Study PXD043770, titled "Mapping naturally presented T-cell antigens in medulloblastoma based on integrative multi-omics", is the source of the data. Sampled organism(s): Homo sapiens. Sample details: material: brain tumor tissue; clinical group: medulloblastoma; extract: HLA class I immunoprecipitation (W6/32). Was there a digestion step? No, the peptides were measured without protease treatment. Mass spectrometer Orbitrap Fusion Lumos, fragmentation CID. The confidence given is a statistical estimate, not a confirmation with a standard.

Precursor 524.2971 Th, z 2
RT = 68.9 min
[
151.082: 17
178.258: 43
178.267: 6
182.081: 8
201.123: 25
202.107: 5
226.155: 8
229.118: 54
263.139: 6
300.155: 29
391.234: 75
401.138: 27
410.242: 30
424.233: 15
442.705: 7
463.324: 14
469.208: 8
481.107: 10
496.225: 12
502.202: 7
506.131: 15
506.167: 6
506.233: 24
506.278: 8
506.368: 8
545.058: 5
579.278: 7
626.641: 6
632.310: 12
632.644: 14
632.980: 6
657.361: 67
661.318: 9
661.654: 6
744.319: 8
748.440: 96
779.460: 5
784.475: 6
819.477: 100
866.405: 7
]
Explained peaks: 201.12 = a_2, 226.16 = internal-PK, 229.12 = b_2, 300.16 = b_3, 391.23 = y_3, 410.24 = y_7++, 657.36 = b_6, 748.44 = y_6, 819.48 = y_7
First choice: VEAPFIPKF [0.90]
Chemical formula: C53H78N10O12 | Calculated mass: 1046.5801 Da | Matched intensity: 59% | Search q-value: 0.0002 | Precursor neutral mass: 1046.580 Da